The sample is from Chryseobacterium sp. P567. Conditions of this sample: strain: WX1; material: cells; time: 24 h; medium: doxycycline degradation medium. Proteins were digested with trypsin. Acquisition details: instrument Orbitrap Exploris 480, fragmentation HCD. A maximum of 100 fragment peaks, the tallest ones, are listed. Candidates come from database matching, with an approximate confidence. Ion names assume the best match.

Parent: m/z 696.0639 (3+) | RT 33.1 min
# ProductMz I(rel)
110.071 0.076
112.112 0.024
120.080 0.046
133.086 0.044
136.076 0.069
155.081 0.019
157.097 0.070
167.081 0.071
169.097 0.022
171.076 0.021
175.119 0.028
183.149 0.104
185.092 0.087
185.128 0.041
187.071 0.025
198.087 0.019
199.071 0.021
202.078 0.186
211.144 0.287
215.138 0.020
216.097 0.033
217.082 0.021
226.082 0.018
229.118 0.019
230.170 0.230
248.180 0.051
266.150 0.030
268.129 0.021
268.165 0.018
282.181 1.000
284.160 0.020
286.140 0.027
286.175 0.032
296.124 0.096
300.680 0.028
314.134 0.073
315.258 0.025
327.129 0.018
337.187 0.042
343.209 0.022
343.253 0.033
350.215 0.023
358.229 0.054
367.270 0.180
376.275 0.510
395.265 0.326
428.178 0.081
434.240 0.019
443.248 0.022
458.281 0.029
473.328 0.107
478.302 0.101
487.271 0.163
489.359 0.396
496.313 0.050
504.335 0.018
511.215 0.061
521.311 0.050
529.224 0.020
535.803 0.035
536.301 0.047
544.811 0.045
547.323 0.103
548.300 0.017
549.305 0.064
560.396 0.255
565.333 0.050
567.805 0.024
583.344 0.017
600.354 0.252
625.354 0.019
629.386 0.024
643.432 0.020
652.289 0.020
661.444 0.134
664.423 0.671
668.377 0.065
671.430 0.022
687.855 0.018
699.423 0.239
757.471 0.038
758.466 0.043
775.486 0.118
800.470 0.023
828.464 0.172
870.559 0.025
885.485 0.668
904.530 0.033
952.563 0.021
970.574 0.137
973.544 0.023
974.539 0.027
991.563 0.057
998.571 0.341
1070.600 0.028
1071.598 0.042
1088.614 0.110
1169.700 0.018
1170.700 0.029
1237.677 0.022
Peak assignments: no ion series assigned
Peptide candidates: no peptide assigned